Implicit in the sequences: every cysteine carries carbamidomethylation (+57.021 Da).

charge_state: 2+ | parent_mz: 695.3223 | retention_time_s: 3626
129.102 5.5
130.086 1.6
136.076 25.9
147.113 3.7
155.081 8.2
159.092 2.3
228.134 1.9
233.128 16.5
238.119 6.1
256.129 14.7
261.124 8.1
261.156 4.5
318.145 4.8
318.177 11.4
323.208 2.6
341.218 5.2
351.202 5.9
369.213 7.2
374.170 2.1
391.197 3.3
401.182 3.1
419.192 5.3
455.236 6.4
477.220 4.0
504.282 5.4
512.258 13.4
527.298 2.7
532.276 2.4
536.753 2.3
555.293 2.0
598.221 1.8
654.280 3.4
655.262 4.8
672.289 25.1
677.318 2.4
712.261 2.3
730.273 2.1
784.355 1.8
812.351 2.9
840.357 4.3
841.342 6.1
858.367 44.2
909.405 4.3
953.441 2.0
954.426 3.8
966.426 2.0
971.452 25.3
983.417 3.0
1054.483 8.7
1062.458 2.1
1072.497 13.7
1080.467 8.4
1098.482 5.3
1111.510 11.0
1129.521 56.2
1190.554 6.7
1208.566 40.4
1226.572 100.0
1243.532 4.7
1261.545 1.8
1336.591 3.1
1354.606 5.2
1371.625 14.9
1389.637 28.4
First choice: YPGTLWCGHGNK 99%
Mods: only the fixed ones
Intensity explained: 84%
Cleavages seen: 11 of 11
Precursor neutral mass: 1388.630 Da
Stretches of unproven order: none
Fragment annotation: y11+ (1226.572), y10+ (1129.521), y7+ (858.367), y11-H2O+ (1208.566), precursor+ (1389.637), imm Y (136.076), y8+ (971.452), y6+ (672.289), a2+ (233.128), int(PGT) (256.129), y9+ (1072.497), y5+ (512.258), y3+ (318.177), y10-H2O+ (1111.510), y9-H2O+ (1054.483), int(PG) (155.081), b2+ (261.124), int(PGTL) (369.213), y4+ (455.236), int(PGT-H2O) (238.119), y7-NH3+ (841.342), y1-H2O+ (129.102), a5+ (504.282), b4+ (419.192), y6-NH3+ (655.262), b3+ (318.145), b11+ (1243.532), y2+ (261.156), y8-NH3+ (954.426), y1+ (147.113), a4+ (391.197), b4-H2O+ (401.182), b5+ (532.276), y9++ (536.753), imm W (159.092), int(PGTLW) (555.293), y1-NH3+ (130.086)

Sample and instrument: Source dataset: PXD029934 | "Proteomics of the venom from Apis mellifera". Sample: Apis mellifera. The protease used was trypsin. Instrument = Q Exactive HF-X.